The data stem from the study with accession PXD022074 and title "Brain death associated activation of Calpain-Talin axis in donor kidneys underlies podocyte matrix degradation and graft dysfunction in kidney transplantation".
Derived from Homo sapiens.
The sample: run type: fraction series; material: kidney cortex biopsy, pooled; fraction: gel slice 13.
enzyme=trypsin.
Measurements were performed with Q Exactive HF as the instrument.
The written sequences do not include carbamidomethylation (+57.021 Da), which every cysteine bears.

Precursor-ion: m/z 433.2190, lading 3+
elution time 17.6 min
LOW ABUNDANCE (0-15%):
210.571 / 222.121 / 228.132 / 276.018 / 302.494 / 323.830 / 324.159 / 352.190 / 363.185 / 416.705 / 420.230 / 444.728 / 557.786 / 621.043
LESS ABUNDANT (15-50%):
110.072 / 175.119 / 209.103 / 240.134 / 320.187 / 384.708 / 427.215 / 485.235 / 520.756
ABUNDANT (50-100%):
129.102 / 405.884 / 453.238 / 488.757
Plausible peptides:
* EKAHEGARPM(+15.99)R | 0.99
Formula: C52H88N20O17S | Monoisotopic mass: 1296.6357 Da | Precursor error: -0.4 ppm | Bond coverage: 6 of 10 | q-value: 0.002
Peak assignments: b9^2+ 488.757; y8-64^2+ 453.238; y9^2+ 520.756; imm(H) 110.072; y7-64^2+ 384.708; y6-64^2+ 320.187; b2-18 240.134; p-18^3+ 427.215; y8^2+ 485.235; y1 175.119; AH internal 209.103; y6^2+ 352.190; y8^3+ 323.830; y7^2+ 416.705